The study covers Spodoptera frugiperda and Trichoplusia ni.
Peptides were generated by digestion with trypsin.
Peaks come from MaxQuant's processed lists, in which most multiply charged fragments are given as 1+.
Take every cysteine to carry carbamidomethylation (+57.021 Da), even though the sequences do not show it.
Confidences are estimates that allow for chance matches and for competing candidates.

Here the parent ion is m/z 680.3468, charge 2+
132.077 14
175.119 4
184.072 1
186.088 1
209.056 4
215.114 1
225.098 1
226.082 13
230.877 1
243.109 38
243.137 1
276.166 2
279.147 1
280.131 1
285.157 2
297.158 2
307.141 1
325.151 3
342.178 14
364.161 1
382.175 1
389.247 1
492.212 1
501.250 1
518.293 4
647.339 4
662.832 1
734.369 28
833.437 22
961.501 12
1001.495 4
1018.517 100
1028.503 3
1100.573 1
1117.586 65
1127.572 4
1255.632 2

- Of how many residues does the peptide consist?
  Length: 12 residues.

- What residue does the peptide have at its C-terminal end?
  It is arginine (R).

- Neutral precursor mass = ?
  The calculation (m/z − 1.00728) × 2 returns 1358.679 Da.

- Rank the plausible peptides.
  NQVGQVSEELTR
How sure: 99%

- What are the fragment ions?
  175.12 is y1; 186.09 is internal-GQ; 215.11 is a2; 225.10 is b2-H2O; 226.08 is b2-NH3; 243.11 is b2; 276.17 is y2; 285.16 is internal-QVG; 325.15 is b3-NH3; 342.18 is b3; 382.18 is b4-NH3; 389.25 is y3; 501.25 is y9-NH3 2+; 518.29 is y4; 647.34 is y5; 734.37 is y6; 833.44 is y7; 961.50 is y8; 1001.50 is y9-NH3; 1018.52 is y9; 1117.59 is y10